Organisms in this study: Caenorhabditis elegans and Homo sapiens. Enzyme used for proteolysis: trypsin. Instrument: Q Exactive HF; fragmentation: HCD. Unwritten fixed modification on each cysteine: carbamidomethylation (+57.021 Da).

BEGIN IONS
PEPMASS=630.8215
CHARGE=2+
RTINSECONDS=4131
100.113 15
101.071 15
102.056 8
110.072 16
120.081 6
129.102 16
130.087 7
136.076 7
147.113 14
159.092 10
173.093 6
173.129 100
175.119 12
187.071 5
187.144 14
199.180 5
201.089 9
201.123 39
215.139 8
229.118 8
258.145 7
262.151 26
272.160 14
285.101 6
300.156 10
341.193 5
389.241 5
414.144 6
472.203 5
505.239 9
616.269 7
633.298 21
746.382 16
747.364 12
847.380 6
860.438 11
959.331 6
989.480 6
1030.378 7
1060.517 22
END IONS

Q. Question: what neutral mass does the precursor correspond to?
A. 1259.628 Da, obtained as 2 × (m/z − 1.00728).

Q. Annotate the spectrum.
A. 102.056 [immonium E], 129.102 [y1-18], 130.087 [y1-17], 147.113 [y1], 173.093 [int(AE-28)], 173.129 [a2], 201.089 [int(AE)], 201.123 [b2], 258.145 [y2-18], 272.160 [b3], 300.156 [int(VAE)], 389.241 [y3], 472.203 [int(EIND)], 860.438 [y7], 989.480 [y8], 1060.517 [y9]

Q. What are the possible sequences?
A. TVAEINDELEK
Certainty: 0.99
Alternatives: n/a

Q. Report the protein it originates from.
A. Non-muscle myosin heavy chain II (nmy-2, Q22869, Caenorhabditis elegans), residues 1045 to 1055.